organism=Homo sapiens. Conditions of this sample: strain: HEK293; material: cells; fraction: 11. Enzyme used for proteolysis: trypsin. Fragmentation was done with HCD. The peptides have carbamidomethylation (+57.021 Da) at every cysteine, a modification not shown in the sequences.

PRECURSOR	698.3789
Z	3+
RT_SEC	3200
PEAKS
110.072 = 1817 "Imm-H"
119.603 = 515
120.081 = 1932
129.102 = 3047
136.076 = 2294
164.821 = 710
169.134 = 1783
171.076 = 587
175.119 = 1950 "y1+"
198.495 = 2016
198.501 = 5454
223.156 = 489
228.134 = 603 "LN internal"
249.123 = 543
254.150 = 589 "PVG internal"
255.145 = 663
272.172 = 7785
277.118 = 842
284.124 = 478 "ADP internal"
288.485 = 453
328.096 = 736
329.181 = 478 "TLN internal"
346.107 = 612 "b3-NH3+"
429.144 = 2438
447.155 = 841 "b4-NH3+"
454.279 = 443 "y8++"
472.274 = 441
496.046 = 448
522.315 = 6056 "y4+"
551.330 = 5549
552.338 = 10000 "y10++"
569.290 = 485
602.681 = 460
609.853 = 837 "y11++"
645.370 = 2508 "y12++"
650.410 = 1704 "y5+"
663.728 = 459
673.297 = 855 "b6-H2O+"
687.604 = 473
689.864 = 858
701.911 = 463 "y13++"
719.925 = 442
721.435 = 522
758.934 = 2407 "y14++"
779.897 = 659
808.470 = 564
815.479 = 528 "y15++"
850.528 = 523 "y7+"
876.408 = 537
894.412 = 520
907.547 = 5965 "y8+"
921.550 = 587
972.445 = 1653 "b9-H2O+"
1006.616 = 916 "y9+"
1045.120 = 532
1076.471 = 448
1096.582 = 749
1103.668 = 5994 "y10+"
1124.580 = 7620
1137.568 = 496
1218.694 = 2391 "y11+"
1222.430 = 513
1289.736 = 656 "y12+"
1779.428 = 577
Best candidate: QSM[Oxidation]TLNLADPVGSLKPHLR
Certainty: 99%
Matched intensity: 48%; Bonds covered: 12 of 18; Observed mass: 2092.115 Da; Residues the ladder does not order: Q1-T4, S13-L14, P16-L18